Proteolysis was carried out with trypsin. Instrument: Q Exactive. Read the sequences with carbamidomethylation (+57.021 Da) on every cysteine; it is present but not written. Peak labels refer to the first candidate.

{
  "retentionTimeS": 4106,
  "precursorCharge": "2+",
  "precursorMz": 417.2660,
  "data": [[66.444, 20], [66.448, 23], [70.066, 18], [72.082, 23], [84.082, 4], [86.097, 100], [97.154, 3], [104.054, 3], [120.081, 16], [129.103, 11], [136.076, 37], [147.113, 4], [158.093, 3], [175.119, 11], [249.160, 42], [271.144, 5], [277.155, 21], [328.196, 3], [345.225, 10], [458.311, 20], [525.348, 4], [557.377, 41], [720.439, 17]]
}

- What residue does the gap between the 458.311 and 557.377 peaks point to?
  The gap comes to 99.066. The residue that fits is valine (V), residue mass 99.068.

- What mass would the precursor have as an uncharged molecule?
  Applying (m/z − 1.00728) × 2 yields 832.517 Da.

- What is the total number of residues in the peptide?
  The peptide is 7 residues long.

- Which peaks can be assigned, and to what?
  175.12,y(1)
345.23,y(3)
458.31,y(4)
557.38,y(5)
720.44,y(6)
277.16,b(2)
158.09,y(1)-NH3
328.20,y(3)-NH3
249.16,a(2)
72.08,Imm-V
86.10,Imm-L/I
136.08,Imm-Y

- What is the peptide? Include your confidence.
  IYVLGLR
Confidence: firm, 99%
Could also be: none in contention

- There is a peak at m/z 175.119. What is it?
  m/z 175.119: y(1), the last residue (R), charge 1+.